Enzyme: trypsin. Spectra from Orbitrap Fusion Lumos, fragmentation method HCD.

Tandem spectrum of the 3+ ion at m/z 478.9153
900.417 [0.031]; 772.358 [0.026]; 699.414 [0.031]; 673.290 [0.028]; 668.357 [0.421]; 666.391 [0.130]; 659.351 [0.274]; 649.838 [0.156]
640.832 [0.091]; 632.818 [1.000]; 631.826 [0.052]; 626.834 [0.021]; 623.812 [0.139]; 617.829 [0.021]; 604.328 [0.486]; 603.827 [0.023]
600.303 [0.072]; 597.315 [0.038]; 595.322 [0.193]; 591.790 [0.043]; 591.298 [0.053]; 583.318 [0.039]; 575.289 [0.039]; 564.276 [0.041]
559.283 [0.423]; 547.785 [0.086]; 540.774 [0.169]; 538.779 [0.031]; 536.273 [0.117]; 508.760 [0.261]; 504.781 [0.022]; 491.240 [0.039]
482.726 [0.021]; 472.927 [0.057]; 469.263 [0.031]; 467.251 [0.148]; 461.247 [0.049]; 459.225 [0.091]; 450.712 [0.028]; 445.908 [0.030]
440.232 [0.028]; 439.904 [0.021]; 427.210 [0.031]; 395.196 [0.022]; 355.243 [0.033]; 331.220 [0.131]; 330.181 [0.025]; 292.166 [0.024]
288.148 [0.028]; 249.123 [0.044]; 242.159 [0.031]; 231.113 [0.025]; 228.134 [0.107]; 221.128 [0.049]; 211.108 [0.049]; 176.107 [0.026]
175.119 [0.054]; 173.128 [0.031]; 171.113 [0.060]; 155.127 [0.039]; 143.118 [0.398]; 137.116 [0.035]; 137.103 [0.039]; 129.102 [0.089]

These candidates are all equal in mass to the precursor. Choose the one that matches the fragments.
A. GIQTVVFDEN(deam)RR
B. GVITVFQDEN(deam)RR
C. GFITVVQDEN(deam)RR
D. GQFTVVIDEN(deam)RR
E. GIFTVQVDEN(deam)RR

E, namely GIFTVQVDEN(deam)RR. b and y ions that find a matching peak: 6 for A, 4 for B, 7 for C, 4 for D and 10 for E.

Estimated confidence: very strong, 99%
Fragment annotation: 143.12: a2 | 171.11: b2 | 175.12: y1 | 221.13: internal FT-CO | 228.13: internal VQ | 231.11: internal FT-H2O | 249.12: internal FT | 288.15: y4(2+) | 331.22: y2 | 395.20: y6(2+) | 450.71: y7-NH3(2+) | 459.23: y7(2+) | 508.76: y8(2+) | 559.28: y9(2+) | 575.29: y4 | 623.81: y10-H2O(2+) | 632.82: y10(2+) | 673.29: y5-NH3 | 772.36: y6-NH3 | 900.42: y7-NH3